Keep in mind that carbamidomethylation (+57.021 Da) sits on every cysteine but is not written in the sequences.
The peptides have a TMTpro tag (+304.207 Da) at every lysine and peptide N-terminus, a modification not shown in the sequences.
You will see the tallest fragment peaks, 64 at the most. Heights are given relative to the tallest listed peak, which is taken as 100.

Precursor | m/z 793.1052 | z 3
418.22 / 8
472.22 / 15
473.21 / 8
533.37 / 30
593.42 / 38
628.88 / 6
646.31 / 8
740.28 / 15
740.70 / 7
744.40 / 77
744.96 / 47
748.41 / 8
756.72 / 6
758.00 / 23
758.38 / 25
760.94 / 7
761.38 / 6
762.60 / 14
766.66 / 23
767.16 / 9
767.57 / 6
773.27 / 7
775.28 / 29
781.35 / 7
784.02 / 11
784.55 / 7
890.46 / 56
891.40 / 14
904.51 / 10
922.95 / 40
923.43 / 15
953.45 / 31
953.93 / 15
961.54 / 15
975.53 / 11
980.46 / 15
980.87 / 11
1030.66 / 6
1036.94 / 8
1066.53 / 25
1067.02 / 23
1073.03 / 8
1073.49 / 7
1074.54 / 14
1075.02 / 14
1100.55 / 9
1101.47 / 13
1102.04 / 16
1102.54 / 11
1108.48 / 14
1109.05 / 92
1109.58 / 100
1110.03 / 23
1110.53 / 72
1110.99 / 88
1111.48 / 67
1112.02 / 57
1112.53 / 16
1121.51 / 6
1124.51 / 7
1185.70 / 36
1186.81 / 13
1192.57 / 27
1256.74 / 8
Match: LDLEDACAPLAKPEAR 99%
Monoisotopic mass: 2376.2968 Da; Precursor mass error: -1.3 ppm; Bond coverage: 12 of 15; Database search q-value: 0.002
Peak assignments: 418.22: b(1); 472.22: y(4); 533.37: b(2); 593.42: y(8)²⁺; 628.88: y(9)²⁺; 646.31: b(3); 744.40: y(11)²⁺; 890.46: b(5); 891.40: b(5) iso1; 904.51: y(5); 922.95: y(14)²⁺; 953.45: b(12)²⁺; 961.54: b(6); 975.53: y(6); 980.46: y(15)²⁺; 1066.53: b(14)²⁺; 1102.04: b(15)²⁺; 1121.51: b(7); 1185.70: y(8); 1186.81: y(8) iso1; 1192.57: b(8); 1256.74: y(9)

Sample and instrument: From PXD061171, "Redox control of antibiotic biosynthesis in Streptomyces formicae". The sample is from Streptomyces formicae. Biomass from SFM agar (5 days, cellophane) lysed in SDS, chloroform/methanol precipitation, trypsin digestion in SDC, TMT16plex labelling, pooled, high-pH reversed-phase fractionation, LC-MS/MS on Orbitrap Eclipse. The sample: material: whole-cell biomass; medium: SFM agar; time: 5 days growth. Digestion of the proteins employed trypsin. Instrument: Orbitrap Eclipse; fragmentation: CID. Fragment masses are of low resolution, good to about 0.5 m/z.